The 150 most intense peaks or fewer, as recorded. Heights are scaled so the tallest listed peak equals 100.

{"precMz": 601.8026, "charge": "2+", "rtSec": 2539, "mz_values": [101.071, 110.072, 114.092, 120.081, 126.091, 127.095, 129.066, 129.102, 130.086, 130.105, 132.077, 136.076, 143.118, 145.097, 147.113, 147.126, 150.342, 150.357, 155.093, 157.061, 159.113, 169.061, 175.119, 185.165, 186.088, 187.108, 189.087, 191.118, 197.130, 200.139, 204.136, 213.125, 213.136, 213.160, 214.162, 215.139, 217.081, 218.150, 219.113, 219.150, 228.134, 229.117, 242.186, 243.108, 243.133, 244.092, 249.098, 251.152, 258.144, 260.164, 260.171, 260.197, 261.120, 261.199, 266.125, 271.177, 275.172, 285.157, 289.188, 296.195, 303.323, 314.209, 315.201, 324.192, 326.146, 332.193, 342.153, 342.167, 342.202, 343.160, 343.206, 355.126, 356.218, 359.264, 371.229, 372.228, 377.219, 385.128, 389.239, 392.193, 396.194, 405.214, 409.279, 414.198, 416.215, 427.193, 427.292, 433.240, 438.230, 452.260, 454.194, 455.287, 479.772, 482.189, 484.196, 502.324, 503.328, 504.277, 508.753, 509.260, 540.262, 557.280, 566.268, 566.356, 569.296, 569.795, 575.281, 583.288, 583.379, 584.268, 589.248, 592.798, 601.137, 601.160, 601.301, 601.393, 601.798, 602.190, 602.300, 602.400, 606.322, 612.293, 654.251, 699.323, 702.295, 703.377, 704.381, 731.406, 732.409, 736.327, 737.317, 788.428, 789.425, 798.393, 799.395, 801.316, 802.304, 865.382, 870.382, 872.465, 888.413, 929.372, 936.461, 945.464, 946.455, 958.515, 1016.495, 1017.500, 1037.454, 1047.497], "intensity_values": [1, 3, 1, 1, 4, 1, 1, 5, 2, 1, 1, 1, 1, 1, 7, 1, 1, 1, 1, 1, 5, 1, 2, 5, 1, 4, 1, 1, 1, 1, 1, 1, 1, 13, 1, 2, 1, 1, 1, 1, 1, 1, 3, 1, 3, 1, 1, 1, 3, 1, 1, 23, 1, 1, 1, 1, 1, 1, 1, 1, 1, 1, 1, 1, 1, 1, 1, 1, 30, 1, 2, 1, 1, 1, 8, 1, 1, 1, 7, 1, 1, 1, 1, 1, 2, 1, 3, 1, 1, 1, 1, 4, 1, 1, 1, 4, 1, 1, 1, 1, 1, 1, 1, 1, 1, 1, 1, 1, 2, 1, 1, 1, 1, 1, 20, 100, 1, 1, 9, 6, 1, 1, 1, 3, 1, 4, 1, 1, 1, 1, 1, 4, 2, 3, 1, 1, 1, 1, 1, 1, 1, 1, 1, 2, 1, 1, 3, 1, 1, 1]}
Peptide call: SVAFVSC(cam)HPAK, probability 0.99
Chemical formula: C53H83N15O15S | Monoisotopic mass: 1201.5914 Da | Precursor error: -0.6 ppm | Matched intensity: 14% | Bond coverage: 9 of 10 | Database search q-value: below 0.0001 | Neutral mass: 1201.591 Da
Peaks accounted for: imm(H) = 110.072, imm(F) = 120.081, y1-H2O = 129.102, y1-NH3 = 130.086, y1-H2O 13C = 130.105, y1 = 147.113, a2 = 159.113, b2 = 187.108, y2-H2O = 200.139, y2 = 218.150, b3 = 258.144, y3 = 315.201, a4 = 377.219, int. SC(cam)H = 385.128, b4 = 405.214, y4 = 452.260, int. VSC(cam)H = 484.196, b5 = 504.277, y9++ = 508.753, p-H2O++ = 592.798, y5 = 612.293, y6 = 699.323, y7 = 798.393, y7 13C = 799.395, b8-H2O = 870.382, b8 = 888.413, y8 = 945.464, y9 = 1016.495, y9 13C = 1017.500

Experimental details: Proteins were proteolysed with trypsin. MS2 fragmentation method: HCD.